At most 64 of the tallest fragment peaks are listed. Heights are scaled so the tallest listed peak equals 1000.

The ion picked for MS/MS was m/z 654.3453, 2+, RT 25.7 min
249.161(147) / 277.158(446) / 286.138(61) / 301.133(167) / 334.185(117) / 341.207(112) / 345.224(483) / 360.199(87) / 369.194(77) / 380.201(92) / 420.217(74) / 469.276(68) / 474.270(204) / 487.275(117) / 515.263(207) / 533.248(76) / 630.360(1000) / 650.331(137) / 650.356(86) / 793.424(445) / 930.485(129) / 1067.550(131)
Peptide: YLTHYGVEIGR (very strong)
Chemical formula: C60H90N16O17 | Theoretical neutral mass: 1306.6670 Da | Precursor mass error: +6.9 ppm | Share of listed intensity explained: 72% | Cleavages seen: 6 of 10 | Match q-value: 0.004 | From protein: 40S ribosomal protein S8 (F2D483) | Taxon: Hordeum vulgare | Neutral mass: 1306.676 Da | Specificity: one end was not made by the enzyme | Stretches of unproven order: Y1-L2, G6-V7, I9-R11
Interpreted peaks: 345.224 is y3, 474.270 is y4, 630.360 is y6, 793.424 is y7, 930.485 is y8, 277.158 is b2, 515.263 is b4, 249.161 is a2, 301.133 is internal HY

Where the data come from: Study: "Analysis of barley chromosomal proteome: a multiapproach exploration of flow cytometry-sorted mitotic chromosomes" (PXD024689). The sample analysed here came from Hordeum vulgare. Sample details: strain: Morex. Digestion was done with trypsin. Note that the instrument was maXis.